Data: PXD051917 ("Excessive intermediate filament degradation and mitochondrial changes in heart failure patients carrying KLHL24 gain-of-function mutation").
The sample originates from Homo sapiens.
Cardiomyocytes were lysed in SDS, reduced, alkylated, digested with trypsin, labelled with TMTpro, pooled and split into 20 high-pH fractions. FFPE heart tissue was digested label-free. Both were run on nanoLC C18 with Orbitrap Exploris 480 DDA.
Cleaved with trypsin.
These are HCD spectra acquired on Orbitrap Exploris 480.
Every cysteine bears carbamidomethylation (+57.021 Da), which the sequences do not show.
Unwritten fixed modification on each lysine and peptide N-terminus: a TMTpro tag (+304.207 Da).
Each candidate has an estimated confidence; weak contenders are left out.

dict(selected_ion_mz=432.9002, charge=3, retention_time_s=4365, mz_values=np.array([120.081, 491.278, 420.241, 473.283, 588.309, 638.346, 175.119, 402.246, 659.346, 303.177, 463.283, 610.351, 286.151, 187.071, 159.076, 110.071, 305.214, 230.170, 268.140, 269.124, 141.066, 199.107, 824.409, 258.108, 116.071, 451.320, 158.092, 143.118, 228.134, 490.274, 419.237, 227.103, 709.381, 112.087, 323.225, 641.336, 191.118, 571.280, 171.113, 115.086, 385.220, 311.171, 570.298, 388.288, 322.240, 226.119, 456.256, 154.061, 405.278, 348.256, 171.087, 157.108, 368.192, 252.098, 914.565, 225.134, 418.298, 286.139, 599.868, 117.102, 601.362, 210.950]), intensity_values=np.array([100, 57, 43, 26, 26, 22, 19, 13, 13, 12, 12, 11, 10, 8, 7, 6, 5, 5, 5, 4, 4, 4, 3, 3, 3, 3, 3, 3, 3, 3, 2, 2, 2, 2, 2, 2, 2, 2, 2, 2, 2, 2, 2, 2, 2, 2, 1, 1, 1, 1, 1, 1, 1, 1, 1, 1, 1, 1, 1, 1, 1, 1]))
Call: DAFADAVQR
Match confidence: very high, 99%
PTMs: only the fixed ones
Calculated mass: 1295.6795 Da
Explained intensity: 86%
Protein: Far upstream element-binding protein 2 (KHSRP, Q92945)
Neutral mass: 1295.679 Da
Residues the ladder does not order: none
Peak annotations: 120.081 F immonium, 491.278 b2, 420.241 b1, 473.283 y4, 588.309 y5, 638.346 b3, 175.119 y1, 402.246 y3, 659.346 y6, 303.177 y2, 463.283 a2, 610.351 a3, 286.151 y2-NH3, 187.071 internal AD, 159.076 internal AD-CO, 305.214 cleaved tag, 824.409 b5, 258.108 internal ADA, 158.092 y1-NH3, 143.118 internal AV-CO, 228.134 internal VQ, 709.381 b4, 112.087 R-NH3 immonium, 641.336 y6-H2O, 571.280 y5-NH3, 171.113 internal AV, 385.220 y3-NH3, 570.298 y5-H2O, 456.256 y4-NH3, 157.108 y1-H2O, 286.139 internal DAV